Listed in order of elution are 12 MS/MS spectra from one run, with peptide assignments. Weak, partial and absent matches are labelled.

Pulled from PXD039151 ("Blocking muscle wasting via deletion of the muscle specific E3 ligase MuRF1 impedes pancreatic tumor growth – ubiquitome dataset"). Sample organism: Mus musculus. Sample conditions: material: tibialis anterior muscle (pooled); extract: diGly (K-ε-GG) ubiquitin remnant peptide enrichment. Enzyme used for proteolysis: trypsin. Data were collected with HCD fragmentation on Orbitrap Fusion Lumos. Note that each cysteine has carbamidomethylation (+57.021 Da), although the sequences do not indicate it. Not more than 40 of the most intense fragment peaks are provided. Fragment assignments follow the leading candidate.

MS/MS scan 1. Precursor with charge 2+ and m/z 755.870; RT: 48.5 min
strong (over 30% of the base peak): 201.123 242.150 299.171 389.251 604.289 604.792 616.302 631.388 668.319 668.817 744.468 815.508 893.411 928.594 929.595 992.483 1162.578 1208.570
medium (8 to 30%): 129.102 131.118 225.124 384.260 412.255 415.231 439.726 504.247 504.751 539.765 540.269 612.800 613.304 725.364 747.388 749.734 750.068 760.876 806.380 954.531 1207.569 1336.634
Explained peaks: 1162.578 is y11 | 893.411 is b8 | 1207.569 is b12 | 1336.634 is b13 | 1208.570 is b12 isotope
What it could be: {"GQYICVATSVAGER": "20%", "AFM[+15.9949]GVKNWPWMK": "15%"}
Different peptides fit this precursor.
Observed mass: 1509.725 Da

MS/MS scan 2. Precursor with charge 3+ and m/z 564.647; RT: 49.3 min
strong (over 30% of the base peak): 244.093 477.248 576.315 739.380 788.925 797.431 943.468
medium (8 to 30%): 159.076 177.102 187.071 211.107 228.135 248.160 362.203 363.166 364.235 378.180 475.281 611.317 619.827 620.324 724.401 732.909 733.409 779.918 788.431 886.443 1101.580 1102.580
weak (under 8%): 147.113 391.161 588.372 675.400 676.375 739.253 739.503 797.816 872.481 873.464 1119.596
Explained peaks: no ion series assigned
What it could be: none found
Observed mass: 1690.919 Da
Several fragments fit a peptide of similar m/z: DAGFYVVCAK [z=2] - 147.113 is y1 | 187.071 is b2 | 244.093 is b3 | 378.180 is y3 | 391.161 is b4 | 477.248 is y4 | 576.315 is y5 | 739.380 is y6 | 886.443 is y7 | 943.468 is y8

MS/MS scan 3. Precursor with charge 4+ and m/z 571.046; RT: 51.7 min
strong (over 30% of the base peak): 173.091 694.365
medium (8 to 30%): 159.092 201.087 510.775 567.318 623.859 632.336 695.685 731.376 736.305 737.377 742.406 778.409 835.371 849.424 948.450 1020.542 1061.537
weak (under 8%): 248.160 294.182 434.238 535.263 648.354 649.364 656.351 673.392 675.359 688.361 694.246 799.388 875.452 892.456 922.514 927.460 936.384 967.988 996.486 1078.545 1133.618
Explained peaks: 248.160 is y2 | 434.238 is y3 | 649.364 is y5 | 778.409 is y6 | 1020.542 is y7 | 510.775 is y7++ | 1133.618 is y8 | 567.318 is y8++ | 623.859 is y9++ | 673.392 is y10++ | 632.336 is y14+++ | 694.365 is y15+++ | 737.377 is y16+++ | 201.087 is b2 | 936.384 is b7 | 173.091 is a2 | 159.092 is imm W
What it could be: {"AEWYRDDVLLK[+114.0429]ESKWTK": "98%"}
Modified residues: a diglycine remnant of ubiquitin on K11
Bond coverage: 11 of 16
Observed mass: 2280.155 Da

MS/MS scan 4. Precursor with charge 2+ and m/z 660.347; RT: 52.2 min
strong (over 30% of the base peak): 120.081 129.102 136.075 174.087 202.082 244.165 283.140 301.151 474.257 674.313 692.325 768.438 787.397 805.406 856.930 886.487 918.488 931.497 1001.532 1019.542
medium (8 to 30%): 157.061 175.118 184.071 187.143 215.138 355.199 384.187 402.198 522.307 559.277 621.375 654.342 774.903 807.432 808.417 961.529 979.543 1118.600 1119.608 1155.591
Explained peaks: no ion series assigned
What it could be: not identified
Observed mass: 1318.679 Da

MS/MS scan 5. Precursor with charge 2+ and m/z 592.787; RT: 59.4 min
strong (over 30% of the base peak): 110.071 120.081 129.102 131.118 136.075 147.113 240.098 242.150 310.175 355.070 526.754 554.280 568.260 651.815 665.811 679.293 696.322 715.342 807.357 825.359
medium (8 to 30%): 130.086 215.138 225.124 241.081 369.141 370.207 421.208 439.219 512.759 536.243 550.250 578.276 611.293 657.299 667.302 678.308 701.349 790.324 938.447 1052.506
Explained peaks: no ion series assigned
What it could be: no confident match
Observed mass: 1183.559 Da

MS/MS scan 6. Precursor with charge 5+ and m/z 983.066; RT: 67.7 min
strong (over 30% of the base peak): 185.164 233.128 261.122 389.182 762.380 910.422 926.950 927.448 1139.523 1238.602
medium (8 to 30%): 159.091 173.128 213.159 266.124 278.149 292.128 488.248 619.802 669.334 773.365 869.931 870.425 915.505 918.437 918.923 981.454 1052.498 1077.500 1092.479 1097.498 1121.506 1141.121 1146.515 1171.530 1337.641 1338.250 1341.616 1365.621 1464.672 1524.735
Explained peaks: no ion series assigned
What it could be: unknown
Observed mass: 4910.294 Da

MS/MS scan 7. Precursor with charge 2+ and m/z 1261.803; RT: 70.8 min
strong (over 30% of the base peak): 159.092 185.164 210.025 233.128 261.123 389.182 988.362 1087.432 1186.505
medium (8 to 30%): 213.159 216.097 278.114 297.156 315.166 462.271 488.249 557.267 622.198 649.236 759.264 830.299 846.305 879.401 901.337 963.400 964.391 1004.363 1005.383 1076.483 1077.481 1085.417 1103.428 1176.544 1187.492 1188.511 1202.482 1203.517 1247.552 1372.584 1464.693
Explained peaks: no ion series assigned
What it could be: unknown
Observed mass: 2521.591 Da

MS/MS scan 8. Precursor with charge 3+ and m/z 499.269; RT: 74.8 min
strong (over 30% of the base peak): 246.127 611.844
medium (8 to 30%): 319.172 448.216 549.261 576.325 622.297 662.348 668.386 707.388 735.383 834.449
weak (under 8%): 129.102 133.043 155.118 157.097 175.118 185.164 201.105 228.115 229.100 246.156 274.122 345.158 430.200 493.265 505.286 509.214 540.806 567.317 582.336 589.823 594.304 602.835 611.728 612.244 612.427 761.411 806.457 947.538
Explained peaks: 175.118 is y1 | 611.844 is y9++ | 668.386 is y10++ | 274.122 is b2 | 133.043 is a1 | 246.127 is a2 | 493.265 is p-H2O+++
What it could be: {"CIGFAIK[+114.0429]NRFR": "45%"}
Observed mass: 1494.785 Da

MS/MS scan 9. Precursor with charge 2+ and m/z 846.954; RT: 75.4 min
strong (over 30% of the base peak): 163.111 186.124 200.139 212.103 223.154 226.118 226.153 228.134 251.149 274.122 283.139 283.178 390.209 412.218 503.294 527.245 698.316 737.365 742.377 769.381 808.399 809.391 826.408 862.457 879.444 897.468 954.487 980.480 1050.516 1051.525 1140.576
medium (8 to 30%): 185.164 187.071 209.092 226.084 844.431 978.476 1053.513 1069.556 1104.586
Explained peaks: no ion series assigned
What it could be: unidentified
Observed mass: 1691.893 Da

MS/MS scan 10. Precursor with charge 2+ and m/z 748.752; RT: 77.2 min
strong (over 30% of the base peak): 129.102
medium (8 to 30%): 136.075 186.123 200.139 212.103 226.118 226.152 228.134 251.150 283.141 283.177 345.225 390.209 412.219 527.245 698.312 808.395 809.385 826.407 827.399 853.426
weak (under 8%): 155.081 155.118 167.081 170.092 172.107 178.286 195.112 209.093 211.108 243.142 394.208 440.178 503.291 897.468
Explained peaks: no ion series assigned
What it could be: unidentified
Observed mass: 1495.489 Da

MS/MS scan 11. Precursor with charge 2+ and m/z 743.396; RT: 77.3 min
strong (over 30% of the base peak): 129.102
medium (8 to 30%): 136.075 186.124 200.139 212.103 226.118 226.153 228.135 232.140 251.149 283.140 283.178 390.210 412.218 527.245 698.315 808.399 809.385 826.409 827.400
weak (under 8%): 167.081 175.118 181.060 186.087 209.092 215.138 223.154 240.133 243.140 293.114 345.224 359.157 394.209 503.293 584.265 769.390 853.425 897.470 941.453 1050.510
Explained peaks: no ion series assigned
What it could be: none found
Observed mass: 1484.777 Da

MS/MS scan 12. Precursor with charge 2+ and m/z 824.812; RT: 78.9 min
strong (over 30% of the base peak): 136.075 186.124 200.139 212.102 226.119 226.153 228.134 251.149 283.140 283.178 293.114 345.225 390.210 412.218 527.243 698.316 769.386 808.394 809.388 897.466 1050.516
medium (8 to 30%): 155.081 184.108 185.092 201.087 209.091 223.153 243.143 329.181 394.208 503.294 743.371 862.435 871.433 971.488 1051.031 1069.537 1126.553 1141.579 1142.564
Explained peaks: no ion series assigned
What it could be: no peptide assigned
Observed mass: 1647.609 Da